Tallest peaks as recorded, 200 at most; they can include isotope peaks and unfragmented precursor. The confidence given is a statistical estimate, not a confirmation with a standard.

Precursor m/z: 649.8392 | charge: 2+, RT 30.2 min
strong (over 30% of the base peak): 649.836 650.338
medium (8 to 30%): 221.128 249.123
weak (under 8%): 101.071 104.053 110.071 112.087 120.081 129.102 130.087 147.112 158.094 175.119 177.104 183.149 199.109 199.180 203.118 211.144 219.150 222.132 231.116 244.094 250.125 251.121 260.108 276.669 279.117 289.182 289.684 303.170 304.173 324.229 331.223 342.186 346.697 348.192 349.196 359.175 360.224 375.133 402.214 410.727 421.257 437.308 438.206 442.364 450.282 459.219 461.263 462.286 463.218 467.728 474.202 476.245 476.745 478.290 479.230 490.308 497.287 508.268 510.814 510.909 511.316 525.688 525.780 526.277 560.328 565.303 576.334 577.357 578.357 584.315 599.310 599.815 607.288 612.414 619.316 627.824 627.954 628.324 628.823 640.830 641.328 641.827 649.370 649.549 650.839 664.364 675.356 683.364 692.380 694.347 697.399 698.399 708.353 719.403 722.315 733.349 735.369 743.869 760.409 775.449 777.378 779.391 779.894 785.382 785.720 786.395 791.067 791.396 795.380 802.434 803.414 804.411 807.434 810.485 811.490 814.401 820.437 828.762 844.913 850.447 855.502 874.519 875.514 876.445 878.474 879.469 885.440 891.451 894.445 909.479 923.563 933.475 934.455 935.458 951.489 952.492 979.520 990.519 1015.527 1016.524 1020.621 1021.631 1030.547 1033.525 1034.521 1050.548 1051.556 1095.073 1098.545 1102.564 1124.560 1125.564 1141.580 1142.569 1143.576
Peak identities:
y1	175.119
y2	331.223
y3	478.290
y4	577.357
y5	692.380
y5^2	346.697
y6	820.437
y6^2	410.727
y7	951.489
y7^2	476.245
y8	1050.548
y8^2	525.780
y9^2	599.310
b2	249.123
b3	348.192
b4	479.230
b5	607.288
b6	722.315
b9	1124.560
y1-NH3	158.094
y3-NH3	461.263
y4-NH3	560.328
y5-NH3	675.356
y6-H2O	802.434
y6-NH3	803.414
y6-NH3^2	402.214
y7-H2O	933.475
y7-NH3	934.455
y7-NH3^2	467.728
y8-NH3	1033.525
b2-H2O	231.116
a2	221.128
prec-H2O^2	640.830
prec-NH3^2	641.328
prec^2	649.836
int. QD	244.094
int. MQ	260.108
int. VMQ	359.175
int. MQD	375.133
int. VMQD	474.202
imm Q	101.071
imm M	104.053
imm R-NH3	112.087
imm F	120.081
a2+i	222.132
b2+i	250.125
b3+i	349.196
y7^2+i	476.745
y8^2+i	526.277
y4+i	578.357
y9^2+i	599.815
prec-NH3^2+i	641.827
prec^2+i	650.338
prec^2+2i	650.839
y6-NH3+i	804.411
y7-NH3+i	935.458
y7+i	952.492
y8-NH3+i	1034.521
y8+i	1051.556
b9+i	1125.564
Hits:
1) TFVMQDVFRR [0.99]
Calculated monoisotopic mass: 1297.6601 Da
Explained intensity: 73%
Cleavages seen: 9 of 9
Species: Akkermansia muciniphila
Observed mass: 1297.664 Da
Probably mixed in: FMPLLLSHNVK/2 at m/z 649.87, with y1 147.112, b2 279.117, y3 360.224, y5 584.315, y6 697.399, y7 810.485, y8 923.563, y9 1020.621

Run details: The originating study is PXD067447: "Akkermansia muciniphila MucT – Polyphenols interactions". The sample derives from Akkermansia muciniphila ATCC BAA-835. Sample details: strain: MucT (ATCC BAA-835); material: cells; medium: basal medium; treatment: vehicle control; time: 12 h. The proteins were cleaved with trypsin. The spectra come from Orbitrap Exploris 480, and fragmentation was by HCD.